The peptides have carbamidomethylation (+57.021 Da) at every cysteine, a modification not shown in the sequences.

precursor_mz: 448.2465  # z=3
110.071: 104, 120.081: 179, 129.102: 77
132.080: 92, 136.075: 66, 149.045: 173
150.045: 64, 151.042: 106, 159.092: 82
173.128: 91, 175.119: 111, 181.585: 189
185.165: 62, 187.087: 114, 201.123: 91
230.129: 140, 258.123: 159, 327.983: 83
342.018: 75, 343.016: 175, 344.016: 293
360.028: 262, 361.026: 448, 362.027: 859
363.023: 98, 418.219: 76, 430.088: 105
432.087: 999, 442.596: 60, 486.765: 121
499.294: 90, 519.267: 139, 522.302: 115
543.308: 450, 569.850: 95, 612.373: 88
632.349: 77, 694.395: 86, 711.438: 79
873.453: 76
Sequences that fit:
1) AWLVDHVYAIR (confidence 99%)
Modified residues: none | Molecular formula: C64H95N17O15 | Share of listed intensity explained: 23% | Cleavages seen: 5 of 10 | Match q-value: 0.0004 | Cleavage: one end was not made by the enzyme | Residues the ladder does not order: A1-W2, D5-V7, Y8-I10
What each peak is:
y1 175.119
y4 522.302
y7 873.453
y8²⁺ 486.765
y9²⁺ 543.308
b2 258.123
b9-H2O²⁺ 519.267
a2 230.129
imm. H 110.071
imm. Y 136.075
imm. W 159.092

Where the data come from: The sample was sourced from Homo sapiens. Digestion was done with trypsin. The mass spectrometer used was Orbitrap Eclipse, with HCD as the fragmentation method.